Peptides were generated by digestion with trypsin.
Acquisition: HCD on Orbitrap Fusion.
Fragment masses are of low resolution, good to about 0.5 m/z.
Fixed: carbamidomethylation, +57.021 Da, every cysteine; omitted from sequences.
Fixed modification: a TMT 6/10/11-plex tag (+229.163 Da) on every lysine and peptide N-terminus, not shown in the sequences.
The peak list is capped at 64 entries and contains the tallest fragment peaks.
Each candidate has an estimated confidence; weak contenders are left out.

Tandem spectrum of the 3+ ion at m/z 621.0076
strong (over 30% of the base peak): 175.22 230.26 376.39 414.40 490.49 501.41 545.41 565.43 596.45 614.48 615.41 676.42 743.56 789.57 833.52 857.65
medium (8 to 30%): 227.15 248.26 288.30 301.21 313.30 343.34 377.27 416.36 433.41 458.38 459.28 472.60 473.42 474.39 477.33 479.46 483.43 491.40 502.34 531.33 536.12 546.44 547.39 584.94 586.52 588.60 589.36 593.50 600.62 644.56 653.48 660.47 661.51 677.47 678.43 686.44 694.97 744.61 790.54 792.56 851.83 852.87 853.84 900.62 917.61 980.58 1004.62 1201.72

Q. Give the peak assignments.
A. {"y1": 175.22, "y2": 288.30, "y3": 416.36, "y4": 545.41, "y5": 676.42, "y6": 789.57, "y7": 917.61, "y8": 1004.62, "b1": 301.21, "b2": 414.40, "b3": 501.41, "b4": 614.48, "b5": 743.56, "b6": 857.65, "b9^2": 593.50, "b3-H2O": 483.43, "b4-H2O": 596.45, "a4": 586.52, "b3+i": 502.34, "y4+i": 546.44, "b4+i": 615.41, "y5+i": 677.47, "b5+i": 744.61, "y6+i": 790.54}

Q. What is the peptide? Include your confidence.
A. ALSIENSQLMEQLR
Confidence in the match: almost certain

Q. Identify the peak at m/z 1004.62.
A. It is y8 at m/z 1004.62: the last 8 residues (SQLMEQLR), charge 1+.